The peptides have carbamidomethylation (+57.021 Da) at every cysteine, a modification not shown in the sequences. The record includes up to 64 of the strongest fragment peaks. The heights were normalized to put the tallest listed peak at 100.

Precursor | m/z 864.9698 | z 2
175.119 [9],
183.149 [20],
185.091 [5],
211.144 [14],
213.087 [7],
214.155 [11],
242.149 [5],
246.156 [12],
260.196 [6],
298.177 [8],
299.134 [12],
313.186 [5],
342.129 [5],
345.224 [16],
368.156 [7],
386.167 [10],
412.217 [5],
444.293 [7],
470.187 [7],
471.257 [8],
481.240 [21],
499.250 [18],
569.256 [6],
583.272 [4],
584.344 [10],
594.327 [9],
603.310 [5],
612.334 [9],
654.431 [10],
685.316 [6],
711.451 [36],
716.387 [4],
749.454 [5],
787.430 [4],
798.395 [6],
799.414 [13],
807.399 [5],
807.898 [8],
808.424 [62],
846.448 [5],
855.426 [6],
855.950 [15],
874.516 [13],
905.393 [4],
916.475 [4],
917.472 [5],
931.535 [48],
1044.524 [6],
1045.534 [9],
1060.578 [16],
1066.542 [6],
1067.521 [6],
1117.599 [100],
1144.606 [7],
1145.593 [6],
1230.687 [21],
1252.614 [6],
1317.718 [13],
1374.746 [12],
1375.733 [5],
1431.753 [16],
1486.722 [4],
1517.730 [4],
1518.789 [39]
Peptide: LPSGGSIGEGYGPIVVAR
Match confidence: 0.99
Formula: C77H125N21O24 | Theoretical neutral mass: 1727.9206 Da | Precursor error: +2.6 ppm | Matched intensity: 76% | Bond coverage: 16 of 17 | Neutral mass: 1727.925 Da | Residues the ladder does not order: P13-I14
Peak identities: 175.119 = y1, 246.156 = y2, 345.224 = y3, 444.293 = y4, 654.431 = y6, 711.451 = y7, 874.516 = y8, 931.535 = y9, 1060.578 = y10, 1117.599 = y11, 1230.687 = y12, 1317.718 = y13, 1374.746 = y14, 1431.753 = y15, 716.387 = y15(2+), 1518.789 = y16, 808.424 = y17(2+), 211.144 = b2, 298.177 = b3, 412.217 = b5, 499.250 = b6, 612.334 = b7, 798.395 = b9, 855.426 = b10, 799.414 = y17-H2O(2+), 481.240 = b6-H2O, 594.327 = b7-H2O, 183.149 = a2, 471.257 = a6, 584.344 = a7, 185.091 = int. PS, 299.134 = int. PSGG, 386.167 = int. PSGGS

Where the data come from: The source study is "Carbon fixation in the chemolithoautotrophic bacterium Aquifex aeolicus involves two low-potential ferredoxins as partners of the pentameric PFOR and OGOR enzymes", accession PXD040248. Origin (species): Aquifex aeolicus. Cells lysed, total soluble and membrane proteins solubilised in 5% SDS, trypsin digested on S-Trap micro columns; nano-LC C18 (EASY-spray) on Q Exactive Plus, top-10 data-dependent acquisition, Proteome Discoverer/Sequest search. Conditions of this sample: strain: VF5; material: cells; medium: SME mineral medium with thiosulfate under H2/CO2; time: late exponential phase; extract: total protein extract (5% SDS), S-Trap digestion. Protease: trypsin. Acquired with HCD fragmentation.